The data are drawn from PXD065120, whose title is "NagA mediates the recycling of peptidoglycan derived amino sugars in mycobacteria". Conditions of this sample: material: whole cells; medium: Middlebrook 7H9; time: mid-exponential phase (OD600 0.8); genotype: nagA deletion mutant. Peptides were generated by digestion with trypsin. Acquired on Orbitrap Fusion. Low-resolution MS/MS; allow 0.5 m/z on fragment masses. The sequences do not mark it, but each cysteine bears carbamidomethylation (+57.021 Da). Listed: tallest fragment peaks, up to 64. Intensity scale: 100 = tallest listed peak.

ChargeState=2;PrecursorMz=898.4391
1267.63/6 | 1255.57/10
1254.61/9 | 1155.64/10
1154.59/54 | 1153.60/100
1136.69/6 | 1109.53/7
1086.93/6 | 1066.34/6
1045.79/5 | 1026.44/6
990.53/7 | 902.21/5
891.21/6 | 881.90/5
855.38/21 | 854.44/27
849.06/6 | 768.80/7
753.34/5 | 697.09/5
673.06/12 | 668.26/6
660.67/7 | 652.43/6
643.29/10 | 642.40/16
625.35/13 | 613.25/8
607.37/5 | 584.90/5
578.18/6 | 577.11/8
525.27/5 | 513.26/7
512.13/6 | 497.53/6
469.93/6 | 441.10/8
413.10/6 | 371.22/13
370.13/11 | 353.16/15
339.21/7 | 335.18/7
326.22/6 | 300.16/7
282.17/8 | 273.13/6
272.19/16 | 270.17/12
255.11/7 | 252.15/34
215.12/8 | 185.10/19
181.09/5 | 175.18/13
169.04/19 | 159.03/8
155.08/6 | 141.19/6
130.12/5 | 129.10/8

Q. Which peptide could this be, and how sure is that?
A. [Acetyl]-TEPATTPTTPDEQIPR - 0.99

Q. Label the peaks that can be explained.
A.
mz,ion
175.18,y1
272.19,y2
273.13,b2
353.16,b3-NH3
370.13,b3
441.10,b4
513.26,y4
525.27,b5-NH3
625.35,y5-NH3 or b6-H2O
642.40,y5
643.29,b6
854.44,y7
1153.60,y10
1254.61,y11
1255.57,a12

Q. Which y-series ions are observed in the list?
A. y1, y2, y4, y5, y7, y10 and y11.

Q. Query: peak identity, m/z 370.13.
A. For m/z 370.13, the assignment is b3: the first 3 residues (TEP), charge 1+.